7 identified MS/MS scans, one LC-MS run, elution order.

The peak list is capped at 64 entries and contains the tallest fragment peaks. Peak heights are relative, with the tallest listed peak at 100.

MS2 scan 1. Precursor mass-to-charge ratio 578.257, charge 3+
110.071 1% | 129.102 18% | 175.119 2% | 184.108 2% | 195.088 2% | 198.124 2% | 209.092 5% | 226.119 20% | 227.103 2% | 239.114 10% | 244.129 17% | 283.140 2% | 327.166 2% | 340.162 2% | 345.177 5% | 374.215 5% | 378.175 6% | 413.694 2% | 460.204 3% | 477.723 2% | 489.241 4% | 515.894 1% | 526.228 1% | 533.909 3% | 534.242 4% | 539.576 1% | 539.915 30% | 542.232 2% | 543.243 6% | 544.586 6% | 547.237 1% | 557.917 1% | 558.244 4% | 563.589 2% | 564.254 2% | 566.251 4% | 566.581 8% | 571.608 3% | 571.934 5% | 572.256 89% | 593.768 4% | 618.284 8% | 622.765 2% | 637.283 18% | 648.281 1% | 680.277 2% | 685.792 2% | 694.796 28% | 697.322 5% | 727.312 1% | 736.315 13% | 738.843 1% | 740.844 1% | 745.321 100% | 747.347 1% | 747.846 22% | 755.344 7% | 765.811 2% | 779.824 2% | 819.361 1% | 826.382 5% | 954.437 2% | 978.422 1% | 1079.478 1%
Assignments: [(175.119, "y1 +R"), (374.215, "y3 +AQ"), (489.241, "y4 +D"), (618.284, "y5 +E"), (755.344, "y6 +H"), (378.175, "y6 2+"), (826.382, "y7 +A"), (413.694, "y7 2+"), (954.437, "y8 +Q"), (477.723, "y8 2+"), (543.243, "y9 2+ +M"), (593.768, "y10 2+ +T"), (637.283, "y11 2+ +S"), (694.796, "y12 2+ +D"), (745.321, "y13 2+ +T"), (539.915, "y14 3+ +K"), (244.129, "b2 +DK"), (345.177, "b3 +T"), (460.204, "b4 +D"), (547.237, "b5 +S"), (648.281, "b6 +T"), (978.422, "b9 +MQA"), (558.244, "b10 2+ +H"), (622.765, "b11 2+ +E"), (680.277, "b12 2+ +D"), (779.824, "b14 2+ +AQ"), (534.242, "y9-H2O 2+"), (685.792, "y12-H2O 2+"), (736.315, "y13-H2O 2+"), (226.119, "b2-H2O"), (227.103, "b2-NH3"), (327.166, "b3-H2O"), (572.256, "precursor-H2O 3+"), (110.071, "H immonium")]
Proposed sequence: DKTDSTMQAHEDAQR
Probability correct: 99%

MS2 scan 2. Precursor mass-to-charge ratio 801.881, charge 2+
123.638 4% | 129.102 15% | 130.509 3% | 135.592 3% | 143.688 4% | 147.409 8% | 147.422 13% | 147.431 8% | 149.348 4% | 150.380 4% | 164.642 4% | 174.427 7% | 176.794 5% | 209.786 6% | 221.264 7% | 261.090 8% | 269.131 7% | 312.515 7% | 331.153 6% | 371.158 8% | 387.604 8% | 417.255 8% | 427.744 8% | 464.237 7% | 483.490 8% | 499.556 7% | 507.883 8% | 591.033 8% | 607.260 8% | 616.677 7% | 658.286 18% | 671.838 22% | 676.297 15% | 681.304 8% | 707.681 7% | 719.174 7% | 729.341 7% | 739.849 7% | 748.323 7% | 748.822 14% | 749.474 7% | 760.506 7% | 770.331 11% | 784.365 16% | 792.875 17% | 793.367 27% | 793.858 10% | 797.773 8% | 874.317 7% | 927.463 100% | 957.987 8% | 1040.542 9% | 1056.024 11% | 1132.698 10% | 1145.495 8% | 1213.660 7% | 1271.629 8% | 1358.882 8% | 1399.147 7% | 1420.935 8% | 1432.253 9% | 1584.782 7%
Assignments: [(417.255, "y3 +RNK"), (927.463, "y8"), (464.237, "y8 2+"), (1040.542, "y9 +L"), (1271.629, "y12 +GSS"), (671.838, "y13 2+ +A"), (261.090, "b2 +ME"), (676.297, "b7"), (129.102, "y1-H2O"), (658.286, "b7-H2O"), (792.875, "precursor-H2O 2+"), (793.367, "precursor-NH3 2+")]
Proposed sequence: MEAGSSLPPNSDRNK
Probability correct: 90%

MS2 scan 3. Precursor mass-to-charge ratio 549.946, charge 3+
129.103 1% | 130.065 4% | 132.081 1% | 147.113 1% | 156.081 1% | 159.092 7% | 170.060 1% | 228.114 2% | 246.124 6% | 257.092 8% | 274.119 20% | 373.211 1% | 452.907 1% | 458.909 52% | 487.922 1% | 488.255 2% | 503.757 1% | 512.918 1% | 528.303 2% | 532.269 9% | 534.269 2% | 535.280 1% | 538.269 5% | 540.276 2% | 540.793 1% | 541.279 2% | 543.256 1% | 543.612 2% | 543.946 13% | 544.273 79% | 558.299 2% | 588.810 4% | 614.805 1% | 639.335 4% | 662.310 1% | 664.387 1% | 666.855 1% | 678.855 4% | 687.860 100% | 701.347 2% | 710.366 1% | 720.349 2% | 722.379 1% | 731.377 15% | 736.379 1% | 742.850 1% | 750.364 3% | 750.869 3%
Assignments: [(147.113, "y1 +K"), (373.211, "y3 +PE"), (503.757, "y9 2+"), (532.269, "y10 2+ +G"), (588.810, "y11 2+ +L"), (639.335, "y12 2+ +T"), (687.860, "y13 2+ +P"), (458.909, "y13 3+"), (731.377, "y14 2+ +S"), (487.922, "y14 3+"), (274.119, "b2 +WS"), (129.103, "y1-H2O"), (678.855, "y13-H2O 2+"), (742.850, "b14-NH3 2+"), (246.124, "a2"), (543.946, "precursor-H2O 3+"), (544.273, "precursor-NH3 3+"), (159.092, "W immonium"), (488.255, "y14 3+ isotope")]
Proposed sequence: WSPTLGPDRHGAPEK
Probability correct: 99%

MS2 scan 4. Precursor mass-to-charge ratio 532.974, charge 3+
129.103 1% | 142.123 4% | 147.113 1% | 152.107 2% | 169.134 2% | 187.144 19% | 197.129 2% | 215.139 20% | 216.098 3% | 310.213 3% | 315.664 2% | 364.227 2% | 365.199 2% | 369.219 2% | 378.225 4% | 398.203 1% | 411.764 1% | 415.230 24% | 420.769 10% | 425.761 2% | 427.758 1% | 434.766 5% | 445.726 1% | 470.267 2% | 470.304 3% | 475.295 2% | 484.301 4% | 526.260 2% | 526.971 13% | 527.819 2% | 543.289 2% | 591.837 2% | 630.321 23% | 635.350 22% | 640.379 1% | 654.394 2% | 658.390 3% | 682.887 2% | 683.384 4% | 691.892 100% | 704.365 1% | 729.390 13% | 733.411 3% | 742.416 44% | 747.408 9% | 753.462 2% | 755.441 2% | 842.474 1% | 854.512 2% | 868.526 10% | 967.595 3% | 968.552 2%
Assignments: [(147.113, "y1 +K"), (415.230, "y4 +PGN"), (543.289, "y5 +Q"), (630.321, "y6 +S"), (315.664, "y6 2+"), (729.390, "y7 +V"), (365.199, "y7 2+"), (842.474, "y8 +L"), (470.267, "y9 2+ +P"), (635.350, "y12 2+ +SRS"), (691.892, "y13 2+ +L"), (742.416, "y14 2+ +T"), (215.139, "b2 +LT"), (658.390, "b6"), (755.441, "b7 +P"), (378.225, "b7 2+"), (868.526, "b8 +L"), (434.766, "b8 2+"), (967.595, "b9 +V"), (484.301, "b9 2+"), (527.819, "b10 2+ +S"), (640.379, "b12 2+ +QP"), (129.103, "y1-H2O"), (398.203, "y4-NH3"), (526.260, "y5-NH3"), (682.887, "y13-H2O 2+"), (683.384, "y13-NH3 2+"), (733.411, "y14-H2O 2+"), (197.129, "b2-H2O"), (310.213, "b3-H2O"), (369.219, "b7-H2O 2+"), (425.761, "b8-H2O 2+"), (475.295, "b9-H2O 2+"), (187.144, "a2"), (526.971, "precursor-H2O 3+"), (216.098, "int SQ")]
Proposed sequence: LTLSRSPLVSQPGNK
Probability correct: 99%

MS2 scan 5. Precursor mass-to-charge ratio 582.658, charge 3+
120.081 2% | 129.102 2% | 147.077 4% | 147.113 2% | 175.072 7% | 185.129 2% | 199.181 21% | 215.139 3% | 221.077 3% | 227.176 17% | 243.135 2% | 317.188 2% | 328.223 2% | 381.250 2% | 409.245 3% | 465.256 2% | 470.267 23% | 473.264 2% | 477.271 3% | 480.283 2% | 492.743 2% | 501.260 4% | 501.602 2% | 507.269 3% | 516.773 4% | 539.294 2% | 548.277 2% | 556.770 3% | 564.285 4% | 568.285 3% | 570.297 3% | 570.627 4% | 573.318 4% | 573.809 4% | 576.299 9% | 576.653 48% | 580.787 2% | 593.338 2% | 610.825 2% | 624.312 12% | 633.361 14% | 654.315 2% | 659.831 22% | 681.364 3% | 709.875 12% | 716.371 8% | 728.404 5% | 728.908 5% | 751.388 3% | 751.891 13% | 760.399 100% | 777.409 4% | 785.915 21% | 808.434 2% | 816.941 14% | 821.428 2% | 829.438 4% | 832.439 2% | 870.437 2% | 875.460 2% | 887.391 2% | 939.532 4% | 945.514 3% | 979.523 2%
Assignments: [(147.113, "y1 +K"), (568.285, "y9 2+"), (681.364, "y11 2+ +LL"), (709.875, "y12 2+ +G"), (760.399, "y13 2+ +T"), (507.269, "y13 3+"), (816.941, "y14 2+ +L"), (227.176, "b2 +IL"), (328.223, "b3 +T"), (129.102, "y1-H2O"), (751.388, "y13-H2O 2+"), (751.891, "y13-NH3 2+"), (808.434, "y14-NH3 2+"), (199.181, "a2"), (576.653, "precursor-H2O 3+"), (215.139, "int LT"), (243.135, "int LE")]
Proposed sequence: ILTGLLERC(+57.02)SLSQQK
Probability correct: 90%

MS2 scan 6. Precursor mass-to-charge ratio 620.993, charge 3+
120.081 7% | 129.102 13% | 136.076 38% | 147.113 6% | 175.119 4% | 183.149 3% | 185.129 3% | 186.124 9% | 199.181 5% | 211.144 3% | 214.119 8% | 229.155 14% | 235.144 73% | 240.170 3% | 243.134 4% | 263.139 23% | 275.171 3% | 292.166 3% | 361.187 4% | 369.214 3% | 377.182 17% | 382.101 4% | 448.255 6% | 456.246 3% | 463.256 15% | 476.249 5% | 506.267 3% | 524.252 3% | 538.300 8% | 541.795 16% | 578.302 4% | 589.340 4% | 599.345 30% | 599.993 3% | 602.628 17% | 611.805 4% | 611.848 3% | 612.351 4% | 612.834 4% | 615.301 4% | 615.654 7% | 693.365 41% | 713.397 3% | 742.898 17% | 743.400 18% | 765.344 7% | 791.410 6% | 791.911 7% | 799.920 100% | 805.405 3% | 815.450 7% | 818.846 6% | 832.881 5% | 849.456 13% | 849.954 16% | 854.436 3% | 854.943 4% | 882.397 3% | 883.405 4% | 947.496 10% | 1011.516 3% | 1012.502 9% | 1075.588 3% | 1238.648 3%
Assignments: [(147.113, "y1 +K"), (275.171, "y2 +Q"), (713.397, "y6"), (947.496, "y8 +FS"), (1075.588, "y9 +K"), (538.300, "y9 2+"), (1238.648, "y10 +Y"), (693.365, "y11 2+ +F"), (742.898, "y12 2+ +V"), (799.920, "y13 2+ +N"), (849.456, "y14 2+ +V"), (263.139, "b2 +YV"), (377.182, "b3 +N"), (476.249, "b4 +V"), (129.102, "y1-H2O"), (791.410, "y13-NH3 2+"), (235.144, "a2"), (448.255, "a4"), (186.124, "int VN-CO"), (214.119, "int VN"), (292.166, "int YK"), (361.187, "int NVF"), (524.252, "int NVFY"), (120.081, "F immonium"), (136.076, "Y immonium"), (743.400, "y12 2+ isotope"), (791.911, "y13-NH3 2+ isotope"), (849.954, "y14 2+ isotope")]
Proposed sequence: YVNVFYKFSNPNIQK
Probability correct: 99%

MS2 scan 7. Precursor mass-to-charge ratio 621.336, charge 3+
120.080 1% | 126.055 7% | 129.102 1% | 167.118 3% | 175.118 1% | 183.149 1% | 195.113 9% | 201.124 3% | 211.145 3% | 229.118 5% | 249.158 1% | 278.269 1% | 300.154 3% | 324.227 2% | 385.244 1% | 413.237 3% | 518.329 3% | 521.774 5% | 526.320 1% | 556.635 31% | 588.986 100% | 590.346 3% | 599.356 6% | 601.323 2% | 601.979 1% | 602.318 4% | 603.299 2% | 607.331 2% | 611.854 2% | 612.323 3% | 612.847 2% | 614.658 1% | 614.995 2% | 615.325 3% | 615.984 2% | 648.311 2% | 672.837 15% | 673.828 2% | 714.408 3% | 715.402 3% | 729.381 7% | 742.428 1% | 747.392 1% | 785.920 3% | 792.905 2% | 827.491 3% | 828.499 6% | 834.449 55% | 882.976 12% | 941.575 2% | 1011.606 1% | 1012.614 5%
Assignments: [(175.118, "y1 +R"), (672.837, "y10 2+"), (729.381, "y11 2+ +L"), (785.920, "y12 2+ +L"), (834.449, "y13 2+ +P"), (556.635, "y13 3+"), (882.976, "y14 2+ +P"), (588.986, "y14 3+"), (195.113, "b2 +PP"), (518.329, "b5 +PLL"), (167.118, "a2"), (324.227, "int PLL")]
Proposed sequence: PPPLLPIRPC(+57.02)C(+57.02)SLWR
Probability correct: 90%

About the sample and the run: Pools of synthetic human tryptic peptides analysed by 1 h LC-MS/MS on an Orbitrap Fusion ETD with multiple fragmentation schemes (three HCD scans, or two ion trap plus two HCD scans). Experimental condition: run type: standard. MS/MS fragmentation: HCD. Material: synthetic peptides.